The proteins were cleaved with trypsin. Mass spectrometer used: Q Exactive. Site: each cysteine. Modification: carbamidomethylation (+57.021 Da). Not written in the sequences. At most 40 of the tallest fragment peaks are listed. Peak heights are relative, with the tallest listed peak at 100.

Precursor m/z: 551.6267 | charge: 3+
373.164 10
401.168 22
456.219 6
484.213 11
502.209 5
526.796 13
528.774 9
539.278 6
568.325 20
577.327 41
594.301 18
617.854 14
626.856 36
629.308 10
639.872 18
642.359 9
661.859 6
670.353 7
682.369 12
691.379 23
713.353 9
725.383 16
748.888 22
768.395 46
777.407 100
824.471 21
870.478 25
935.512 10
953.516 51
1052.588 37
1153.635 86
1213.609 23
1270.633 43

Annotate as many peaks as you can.
y4	456.219
y7 +VLR	824.471
y8 +E	953.516
y9 +V	1052.588
y9^2	526.796
y10 +T	1153.635
y10^2	577.327
y11^2 +V	626.856
y12^2 +E	691.379
y13^2 +D	748.888
y14^2 +G	777.407
b4	401.168
y5-H2O	594.301
y8-H2O	935.512
y10-H2O^2	568.325
y11-H2O^2	617.854
y12-H2O^2	682.369
y14-H2O^2	768.395

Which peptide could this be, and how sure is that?
VGDEVTVEVLRGDHK
Assignment confidence: very high